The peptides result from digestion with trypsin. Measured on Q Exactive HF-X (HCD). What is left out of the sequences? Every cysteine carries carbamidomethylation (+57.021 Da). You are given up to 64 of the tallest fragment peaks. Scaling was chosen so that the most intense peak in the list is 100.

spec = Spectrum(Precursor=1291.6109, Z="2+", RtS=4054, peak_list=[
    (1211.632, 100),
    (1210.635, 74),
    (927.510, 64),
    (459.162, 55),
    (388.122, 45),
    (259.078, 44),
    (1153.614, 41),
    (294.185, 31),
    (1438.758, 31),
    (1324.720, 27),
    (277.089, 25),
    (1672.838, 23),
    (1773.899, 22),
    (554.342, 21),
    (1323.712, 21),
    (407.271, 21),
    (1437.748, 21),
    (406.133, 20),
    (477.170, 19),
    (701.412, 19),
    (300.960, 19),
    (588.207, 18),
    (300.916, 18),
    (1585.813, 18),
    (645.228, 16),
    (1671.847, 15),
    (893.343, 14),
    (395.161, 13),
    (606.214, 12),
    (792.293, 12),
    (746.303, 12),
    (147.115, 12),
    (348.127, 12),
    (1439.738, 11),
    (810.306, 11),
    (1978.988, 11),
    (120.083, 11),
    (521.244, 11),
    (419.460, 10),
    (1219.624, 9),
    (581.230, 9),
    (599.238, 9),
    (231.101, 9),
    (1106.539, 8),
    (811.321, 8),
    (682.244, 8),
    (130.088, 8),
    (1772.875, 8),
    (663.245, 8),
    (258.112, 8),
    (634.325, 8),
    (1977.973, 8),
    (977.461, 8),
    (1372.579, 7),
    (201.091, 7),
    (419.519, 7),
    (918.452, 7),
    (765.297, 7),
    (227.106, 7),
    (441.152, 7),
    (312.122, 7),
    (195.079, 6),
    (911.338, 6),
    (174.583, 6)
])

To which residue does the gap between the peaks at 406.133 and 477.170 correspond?
The spacing comes out at 71.037. That corresponds to alanine (A), residue mass 71.037.

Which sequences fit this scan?
1. EM[Oxidation]EAEGFTSFNLGPEPEFFLFK, probability 0.99

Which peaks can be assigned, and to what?
  120.083 imm(F)
  130.088 y1-NH3
  147.115 y1
  201.091 int. EA
  227.106 int. PE
  258.112 int. AEG
  259.078 b2-H2O
  277.089 b2
  294.185 y2
  348.127 int. M[Oxidation]EA
  388.122 b3-H2O
  406.133 b3
  407.271 y3
  459.162 b4-H2O
  477.170 b4
  521.244 int. PEFF
  554.342 y4
  588.207 b5-H2O
  599.238 b6-CH4SO
  606.214 b5
  645.228 b6-H2O
  663.245 b6
  701.412 y5
  746.303 b7-CH4SO
  792.293 b7-H2O
  810.306 b7
  893.343 b8-H2O
  927.510 y7
  1153.614 y9
  1210.635 y10
  1211.632 y10 isotope
  1323.712 y11
  1324.720 y11 isotope
  1372.579 b12
  1437.748 y12
  1438.758 y12 isotope
  1671.847 y14
  1672.838 y14 isotope

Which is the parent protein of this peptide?
Glutamine synthetase (glnA, A0A1D2LWE1, Brochothrix thermosphacta), residues 117 to 138.

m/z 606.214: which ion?
m/z: 606.214 | Ion: b5 | Description: the first 5 residues (EMEAE), charge 1+